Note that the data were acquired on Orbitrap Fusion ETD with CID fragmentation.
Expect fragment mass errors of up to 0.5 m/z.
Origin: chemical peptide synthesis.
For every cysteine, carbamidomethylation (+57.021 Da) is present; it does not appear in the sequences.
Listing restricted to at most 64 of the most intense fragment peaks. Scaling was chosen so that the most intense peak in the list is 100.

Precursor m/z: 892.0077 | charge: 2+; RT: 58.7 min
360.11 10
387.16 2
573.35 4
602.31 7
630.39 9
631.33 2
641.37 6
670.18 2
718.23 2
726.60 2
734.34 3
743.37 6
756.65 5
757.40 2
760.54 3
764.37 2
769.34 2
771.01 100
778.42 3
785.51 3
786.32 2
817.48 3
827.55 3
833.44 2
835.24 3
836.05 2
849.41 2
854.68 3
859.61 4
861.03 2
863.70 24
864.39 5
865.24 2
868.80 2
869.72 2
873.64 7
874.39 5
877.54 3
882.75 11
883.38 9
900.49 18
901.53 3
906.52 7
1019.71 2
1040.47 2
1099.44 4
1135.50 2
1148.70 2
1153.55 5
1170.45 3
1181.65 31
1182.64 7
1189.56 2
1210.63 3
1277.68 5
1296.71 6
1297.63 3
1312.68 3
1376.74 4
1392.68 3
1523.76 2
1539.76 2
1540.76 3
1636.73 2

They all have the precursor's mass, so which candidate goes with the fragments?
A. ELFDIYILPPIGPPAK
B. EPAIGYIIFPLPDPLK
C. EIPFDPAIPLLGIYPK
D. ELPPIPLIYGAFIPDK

C
The b and y ions that match come to 4 for A, 5 for B, 11 for C and 6 for D.

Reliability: 99%
Fragment assignments: y14(2+) at 771.01 | y11 at 1181.65 | y8 at 900.49 | precursor-H2O(2+) at 882.75 | b8 at 883.38 | y11 M+1 at 1182.64 | b5 at 602.31 | y12 at 1296.71 | b13 at 1376.74 | y15(2+) at 827.55 | y8 M+1 at 901.53 | y7-H2O at 785.51 | y14 at 1540.76 | y12 M+1 at 1297.63 | b14 at 1539.76 | y14-NH3 at 1523.76